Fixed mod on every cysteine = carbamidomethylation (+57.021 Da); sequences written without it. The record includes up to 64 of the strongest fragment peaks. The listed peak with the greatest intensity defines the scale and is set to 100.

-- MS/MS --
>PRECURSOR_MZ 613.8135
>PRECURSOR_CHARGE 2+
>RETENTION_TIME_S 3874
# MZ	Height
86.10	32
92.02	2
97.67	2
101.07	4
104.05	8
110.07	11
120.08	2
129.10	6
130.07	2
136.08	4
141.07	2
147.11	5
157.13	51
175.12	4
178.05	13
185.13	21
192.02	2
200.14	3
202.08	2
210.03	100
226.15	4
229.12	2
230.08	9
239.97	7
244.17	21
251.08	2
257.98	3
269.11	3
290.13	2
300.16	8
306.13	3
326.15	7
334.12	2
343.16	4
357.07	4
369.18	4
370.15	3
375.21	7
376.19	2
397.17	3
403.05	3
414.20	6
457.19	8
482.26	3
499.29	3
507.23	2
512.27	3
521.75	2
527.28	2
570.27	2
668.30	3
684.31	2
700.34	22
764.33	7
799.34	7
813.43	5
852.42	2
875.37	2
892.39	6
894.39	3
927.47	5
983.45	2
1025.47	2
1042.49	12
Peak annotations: immonium L/I = 86.10, immonium M = 104.05, immonium H = 110.07, y1-H2O = 129.10, y1 = 147.11, a2 = 157.13, b2 = 185.13, int(DN-CO) = 202.08, y2-H2O = 226.15, int(LD) = 229.12, int(DN) = 230.08, y2 = 244.17, int(HM) = 269.11, b3 = 300.16, int(STH) = 326.15, int(LDN) = 343.16, int(THM) = 370.15, y3 = 375.21, b4-NH3 = 397.17, b4 = 414.20, int(STHM) = 457.19, a5 = 499.29, y4 = 512.27, y9^2+ = 521.75, b5 = 527.28, y6 = 700.34, y7 = 813.43, b8 = 852.42, y8 = 927.47, y9-NH3 = 1025.47, y9 = 1042.49
Peptide: ALDNISTHMPK (99%)
Modified residues: none
Molecular formula: C52H87N15O17S
Calculated mass: 1225.6125 Da
Precursor error: -0.0 ppm
Matched intensity: 57%
Backbone bonds with an ion: 8 of 10
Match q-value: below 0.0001
Taxon: Leishmania tarentolae
Measured neutral mass: 1225.612 Da

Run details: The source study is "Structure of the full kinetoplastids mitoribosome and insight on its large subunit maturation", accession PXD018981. The study's record names Leishmania tarentolae and Trypanosoma cruzi cruzi. The protease used was trypsin. Fragmentation: HCD; instrument: Q Exactive.